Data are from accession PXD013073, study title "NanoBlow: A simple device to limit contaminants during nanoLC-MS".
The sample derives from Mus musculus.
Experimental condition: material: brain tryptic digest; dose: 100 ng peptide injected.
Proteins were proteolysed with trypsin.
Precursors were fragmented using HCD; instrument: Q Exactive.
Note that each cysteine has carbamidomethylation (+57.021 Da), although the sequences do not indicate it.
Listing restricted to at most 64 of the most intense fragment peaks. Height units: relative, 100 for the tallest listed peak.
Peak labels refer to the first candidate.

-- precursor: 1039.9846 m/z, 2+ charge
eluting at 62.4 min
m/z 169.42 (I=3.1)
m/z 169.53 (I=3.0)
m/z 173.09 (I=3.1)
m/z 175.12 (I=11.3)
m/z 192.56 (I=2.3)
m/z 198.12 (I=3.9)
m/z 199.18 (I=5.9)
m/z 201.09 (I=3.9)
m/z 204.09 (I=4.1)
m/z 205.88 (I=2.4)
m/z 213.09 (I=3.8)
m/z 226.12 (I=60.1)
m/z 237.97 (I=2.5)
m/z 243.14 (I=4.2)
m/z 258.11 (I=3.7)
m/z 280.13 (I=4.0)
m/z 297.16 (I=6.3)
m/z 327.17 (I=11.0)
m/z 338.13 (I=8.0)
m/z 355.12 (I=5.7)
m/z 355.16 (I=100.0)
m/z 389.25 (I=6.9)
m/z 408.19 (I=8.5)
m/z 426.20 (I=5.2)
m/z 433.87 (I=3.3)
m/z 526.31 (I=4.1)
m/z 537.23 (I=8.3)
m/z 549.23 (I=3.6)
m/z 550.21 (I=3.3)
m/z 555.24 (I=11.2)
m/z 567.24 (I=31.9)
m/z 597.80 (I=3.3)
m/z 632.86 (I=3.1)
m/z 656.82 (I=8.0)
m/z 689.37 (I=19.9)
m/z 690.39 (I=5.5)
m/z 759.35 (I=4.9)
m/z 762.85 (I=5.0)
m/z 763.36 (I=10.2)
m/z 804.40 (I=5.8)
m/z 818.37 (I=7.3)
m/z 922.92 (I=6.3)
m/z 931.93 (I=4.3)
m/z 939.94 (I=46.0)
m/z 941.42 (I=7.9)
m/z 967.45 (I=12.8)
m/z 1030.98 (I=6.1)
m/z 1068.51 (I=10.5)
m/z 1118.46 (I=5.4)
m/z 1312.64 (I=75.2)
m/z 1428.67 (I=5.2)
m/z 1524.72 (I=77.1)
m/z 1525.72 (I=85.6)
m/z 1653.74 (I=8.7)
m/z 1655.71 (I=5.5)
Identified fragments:
int(PQE)	355.16
y12 isotope	1525.72
y12	1524.72
y10	1312.64
int(PQ)	226.12
y15++	939.94
int(PQEPD)	567.24
y5	689.37
y7	967.45
y1	175.12
b5	555.24
y8	1068.51
y13	1653.74
b4-H2O	408.19
b5-H2O	537.23
y10++	656.82
y13-H2O++	818.37
y3	389.25
int(APQ)	297.16
p-H2O++	1030.98
y6	804.40
b4	426.20
y12++	762.85
y4	526.31
b3-H2O	280.13
b2	201.09
int(PQ-CO)	198.12
int(PD)	213.09
int(QE)	258.11
a2	173.09
Peptide call: EAPQEPDPFTYDYHTLR (99%)
PTMs: none
Molecular formula: C94H131N23O31
Theoretical neutral mass: 2077.9381 Da
Explained intensity: 84%
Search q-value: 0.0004